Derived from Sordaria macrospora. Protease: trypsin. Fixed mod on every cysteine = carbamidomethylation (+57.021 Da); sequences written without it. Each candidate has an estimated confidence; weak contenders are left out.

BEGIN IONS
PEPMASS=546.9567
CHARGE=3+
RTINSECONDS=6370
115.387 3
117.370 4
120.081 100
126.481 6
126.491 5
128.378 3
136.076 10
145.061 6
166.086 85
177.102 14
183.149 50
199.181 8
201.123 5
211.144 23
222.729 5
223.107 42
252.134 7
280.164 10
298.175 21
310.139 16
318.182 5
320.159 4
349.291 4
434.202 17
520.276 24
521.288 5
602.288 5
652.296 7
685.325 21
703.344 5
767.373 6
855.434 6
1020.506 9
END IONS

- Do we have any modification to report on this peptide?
  None to report.

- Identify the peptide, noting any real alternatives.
  VGYNPATVAFVPISGF, probability 0.99

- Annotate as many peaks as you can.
  120.081 = F immonium, 166.086 = y_1, 183.149 = PI-CO internal, 223.107 = y_2, 520.276 = y_5, 211.144 = PI internal, 298.175 = PIS internal, 685.325 = b_7-H2O, 434.202 = b_4, 310.139 = y_3, 136.076 = Y immonium, 280.164 = PIS-H2O internal, 1020.506 = b_10, 145.061 = SG internal, 855.434 = b_9-H2O, 703.344 = b_7, 602.288 = b_6, 318.182 = VAF internal, 201.123 = TV internal, 320.159 = b_3

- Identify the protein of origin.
  Elongation factor 1-alpha (TEF, Q09069), residues 180 to 195.

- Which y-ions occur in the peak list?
  y1, y2, y3 and y5.

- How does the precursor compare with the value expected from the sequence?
  theoretical_mz=546.9557; error=+1.8 ppm.